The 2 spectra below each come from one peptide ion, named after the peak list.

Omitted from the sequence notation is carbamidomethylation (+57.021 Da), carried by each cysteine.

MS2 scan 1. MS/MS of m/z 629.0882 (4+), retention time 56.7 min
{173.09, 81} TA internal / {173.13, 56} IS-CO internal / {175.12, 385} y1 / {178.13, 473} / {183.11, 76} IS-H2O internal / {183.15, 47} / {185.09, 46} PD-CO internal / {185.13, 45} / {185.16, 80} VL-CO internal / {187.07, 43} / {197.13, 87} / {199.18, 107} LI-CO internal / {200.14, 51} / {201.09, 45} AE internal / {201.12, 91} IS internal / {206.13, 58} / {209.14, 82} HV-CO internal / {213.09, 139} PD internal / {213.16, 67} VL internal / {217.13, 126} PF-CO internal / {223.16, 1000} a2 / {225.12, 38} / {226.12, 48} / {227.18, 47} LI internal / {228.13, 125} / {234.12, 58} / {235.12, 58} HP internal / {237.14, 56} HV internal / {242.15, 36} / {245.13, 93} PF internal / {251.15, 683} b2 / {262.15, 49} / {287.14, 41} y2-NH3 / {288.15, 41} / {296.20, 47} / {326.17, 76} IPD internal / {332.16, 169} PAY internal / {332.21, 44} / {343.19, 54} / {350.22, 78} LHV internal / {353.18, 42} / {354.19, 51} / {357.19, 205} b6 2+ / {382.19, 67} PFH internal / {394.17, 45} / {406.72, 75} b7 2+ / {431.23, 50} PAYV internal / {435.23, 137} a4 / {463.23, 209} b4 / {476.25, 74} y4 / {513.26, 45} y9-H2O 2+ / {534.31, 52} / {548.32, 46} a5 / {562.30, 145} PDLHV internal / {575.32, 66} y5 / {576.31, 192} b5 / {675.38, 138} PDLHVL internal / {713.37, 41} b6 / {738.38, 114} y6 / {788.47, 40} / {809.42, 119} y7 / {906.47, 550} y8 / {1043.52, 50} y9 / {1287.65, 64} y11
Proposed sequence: HIPDLHVLISTPFHPAYVTAER, near certain, 99%
Mass error: +0.4 ppm

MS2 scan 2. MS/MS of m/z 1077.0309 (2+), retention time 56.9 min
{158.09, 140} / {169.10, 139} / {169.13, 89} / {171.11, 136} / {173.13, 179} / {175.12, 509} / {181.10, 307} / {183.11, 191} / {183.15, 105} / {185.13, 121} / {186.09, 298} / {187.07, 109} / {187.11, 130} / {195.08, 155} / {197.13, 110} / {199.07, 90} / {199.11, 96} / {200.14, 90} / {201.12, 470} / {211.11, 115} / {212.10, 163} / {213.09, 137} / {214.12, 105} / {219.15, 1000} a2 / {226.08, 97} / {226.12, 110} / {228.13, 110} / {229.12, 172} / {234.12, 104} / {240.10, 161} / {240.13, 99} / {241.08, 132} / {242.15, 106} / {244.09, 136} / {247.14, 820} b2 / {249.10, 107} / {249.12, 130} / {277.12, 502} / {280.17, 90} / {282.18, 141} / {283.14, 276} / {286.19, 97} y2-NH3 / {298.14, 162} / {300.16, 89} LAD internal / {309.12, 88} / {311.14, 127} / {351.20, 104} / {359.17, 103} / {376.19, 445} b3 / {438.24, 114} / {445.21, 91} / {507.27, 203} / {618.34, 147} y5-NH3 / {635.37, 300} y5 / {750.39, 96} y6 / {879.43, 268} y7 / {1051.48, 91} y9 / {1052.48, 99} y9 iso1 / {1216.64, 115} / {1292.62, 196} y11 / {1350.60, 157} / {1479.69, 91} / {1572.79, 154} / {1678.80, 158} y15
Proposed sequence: VFEVSLADLQGDEDNAFRK, very likely, 90%
Mass error: +1.7 ppm

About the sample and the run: Enzymatic digestion was performed using trypsin. Fragment ions were generated by HCD.